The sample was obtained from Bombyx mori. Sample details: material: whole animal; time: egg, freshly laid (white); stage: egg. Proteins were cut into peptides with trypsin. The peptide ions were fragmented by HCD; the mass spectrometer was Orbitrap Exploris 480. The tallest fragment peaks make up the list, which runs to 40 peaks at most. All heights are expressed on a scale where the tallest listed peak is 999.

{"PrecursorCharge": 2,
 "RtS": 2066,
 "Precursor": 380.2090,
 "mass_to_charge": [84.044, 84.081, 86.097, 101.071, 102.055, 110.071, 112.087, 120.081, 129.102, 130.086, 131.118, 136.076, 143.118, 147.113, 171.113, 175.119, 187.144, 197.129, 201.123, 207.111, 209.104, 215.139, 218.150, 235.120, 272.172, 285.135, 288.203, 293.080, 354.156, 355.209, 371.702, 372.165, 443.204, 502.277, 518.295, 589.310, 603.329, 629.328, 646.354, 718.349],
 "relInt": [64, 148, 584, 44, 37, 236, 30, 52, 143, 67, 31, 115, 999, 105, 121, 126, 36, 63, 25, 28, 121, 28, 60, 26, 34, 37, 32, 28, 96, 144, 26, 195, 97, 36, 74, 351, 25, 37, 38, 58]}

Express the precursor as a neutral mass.
758.403 Da; that is (m/z − 1.00728) times 2.

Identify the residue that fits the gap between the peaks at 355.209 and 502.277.
They sit 147.068 apart, and that matches phenylalanine (F) (residue mass 147.068).

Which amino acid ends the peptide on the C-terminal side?
Lysine, symbol K.

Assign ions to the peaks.
147.11: y1 +K
218.15: y2 +A
355.21: y3 +H
502.28: y4 +F
589.31: y5 +S
171.11: b2 +GI
129.10: y1-H2O
130.09: y1-NH3
201.12: y2-NH3
143.12: a2
209.10: internal HA
285.14: internal FH
354.16: internal SFH-H2O
372.17: internal SFH
443.20: internal SFHA
84.08: immonium K-NH3
86.10: immonium L/I
110.07: immonium H
120.08: immonium F

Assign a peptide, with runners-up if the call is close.
1) GISFHAK (0.90)